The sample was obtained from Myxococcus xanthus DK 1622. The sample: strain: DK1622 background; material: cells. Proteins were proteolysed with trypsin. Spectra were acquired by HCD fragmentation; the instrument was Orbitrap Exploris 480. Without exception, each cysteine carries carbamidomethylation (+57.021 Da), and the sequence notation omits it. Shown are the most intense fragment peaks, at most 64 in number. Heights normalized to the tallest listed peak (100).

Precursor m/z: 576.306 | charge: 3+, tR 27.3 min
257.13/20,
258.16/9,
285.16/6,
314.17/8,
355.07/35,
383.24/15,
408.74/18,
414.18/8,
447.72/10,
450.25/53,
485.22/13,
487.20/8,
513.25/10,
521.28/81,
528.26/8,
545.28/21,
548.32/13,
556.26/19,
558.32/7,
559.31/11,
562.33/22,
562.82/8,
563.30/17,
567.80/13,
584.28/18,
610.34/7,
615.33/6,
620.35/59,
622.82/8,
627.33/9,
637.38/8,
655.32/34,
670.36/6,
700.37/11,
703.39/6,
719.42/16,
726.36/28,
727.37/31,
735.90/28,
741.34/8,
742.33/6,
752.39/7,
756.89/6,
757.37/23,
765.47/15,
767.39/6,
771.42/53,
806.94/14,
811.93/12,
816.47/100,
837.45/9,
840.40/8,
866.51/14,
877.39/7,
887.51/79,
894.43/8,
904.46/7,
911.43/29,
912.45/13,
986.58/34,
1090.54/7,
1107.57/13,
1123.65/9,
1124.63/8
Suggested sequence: NAAAFEHVAPVVAGFAR (99%)
Molecular formula: C79H119N23O21
Bond coverage: 12 of 16
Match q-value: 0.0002
Source protein: 3'(2'),5-bisphosphonucleoside 3'(2')-phosphohydrolase (MXAN_2369, Q1D9T4)
Specificity: one end was not made by the enzyme
Order taken from the database: F5-E6, G14-R17
Fragment ions: 450.25 y(4), 521.28 y(5), 620.35 y(6), 719.42 y(7), 816.47 y(8), 408.74 y(8)^2+, 887.51 y(9), 986.58 y(10), 1123.65 y(11), 562.33 y(11)^2+, 700.37 y(13)^2+, 735.90 y(14)^2+, 771.42 y(15)^2+, 806.94 y(16)^2+, 257.13 b(3), 741.34 b(7), 840.40 b(8), 911.43 b(9), 1107.57 b(11), 1090.54 b(11)-17, 545.28 b(11)-18^2+, 414.18 int. FEH, 513.25 int. FEHV